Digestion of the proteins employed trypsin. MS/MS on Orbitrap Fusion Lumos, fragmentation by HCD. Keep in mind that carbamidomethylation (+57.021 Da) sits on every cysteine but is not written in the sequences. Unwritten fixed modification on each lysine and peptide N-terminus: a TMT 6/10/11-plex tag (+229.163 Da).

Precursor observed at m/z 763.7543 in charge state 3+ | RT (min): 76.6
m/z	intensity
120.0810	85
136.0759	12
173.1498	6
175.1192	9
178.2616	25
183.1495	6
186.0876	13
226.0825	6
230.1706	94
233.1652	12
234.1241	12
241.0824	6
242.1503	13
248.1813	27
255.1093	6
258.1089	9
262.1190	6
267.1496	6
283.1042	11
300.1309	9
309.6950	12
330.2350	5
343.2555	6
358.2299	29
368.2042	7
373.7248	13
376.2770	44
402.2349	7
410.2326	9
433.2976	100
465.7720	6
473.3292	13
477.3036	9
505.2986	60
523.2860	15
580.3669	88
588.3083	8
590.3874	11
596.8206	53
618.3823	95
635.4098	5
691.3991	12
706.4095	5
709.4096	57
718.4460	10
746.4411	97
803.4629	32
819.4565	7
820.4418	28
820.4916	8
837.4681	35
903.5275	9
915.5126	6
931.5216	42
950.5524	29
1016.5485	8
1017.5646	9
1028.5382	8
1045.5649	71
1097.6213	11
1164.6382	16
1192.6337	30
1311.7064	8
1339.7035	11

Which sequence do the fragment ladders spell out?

The uncharged mass of the precursor at m/z 763.7543 (3+) is 2288.241 Da.

y ladder from the C-terminus, baseline water + proton = 19.018:
y1 376.2770: +357.2592 = K(+229.16)
y2 433.2976: +57.0206 = G
y3 580.3669: +147.0693 = F
y4 709.4096: +129.0427 = E
y5 837.4681: +128.0585 = Q
y6 950.5524: +113.0843 = L/I
y7 1097.6213: +147.0689 = F
From the final y ion to the whole peptide (MH+): 1191.63 = an unresolved gap

b-ion ladder, read starting at the N-terminus, from a single proton (1.007):
b1 358.2299: +357.2226 = Q with the terminal +229.16
b2 505.2986: +147.0687 = F
b3 618.3823: +113.0837 = L/I
b4 746.4411: +128.0588 = Q
b5 803.4629: +57.0218 = G
b6 931.5216: +128.0587 = Q
b7 1045.5649: +114.0433 = N
b8 1192.6337: +147.0688 = F
b9 1339.7035: +147.0698 = F

Answer: the peptide is QFLQGQNFFLQEFGK, with calculated mass 2288.236 Da. The masses do not tell L from I, so that choice is not read from the ladders.

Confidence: very strong, 99%
Interpreted peaks: 433.2976 (y2), 746.4411 (b4), 618.3823 (b3), 230.1706 (intact tag), 580.3669 (y3), 120.0810 (immonium F), 1045.5649 (b7), 505.2986 (b2), 709.4096 (y4), 376.2770 (y1), 931.5216 (b6), 837.4681 (y5), 803.4629 (b5), 1192.6337 (b8), 358.2299 (b1), 950.5524 (y6), 820.4418 (y5-NH3), 1164.6382 (a8), 186.0876 (int. QG), 242.1503 (int. LQ), 691.3991 (y4-H2O), 234.1241 (int. NF-CO), 590.3874 (a3), 1097.6213 (y7), 1339.7035 (b9), 718.4460 (a4), 1017.5646 (a7), 410.2326 (y5-H2O 2+), 258.1089 (int. QE), 477.3036 (a2), 903.5275 (a6), 300.1309 (int. GQN), 1028.5382 (b7-NH3), 1311.7064 (a9), 819.4565 (y5-H2O), 262.1190 (int. NF), 330.2350 (a1)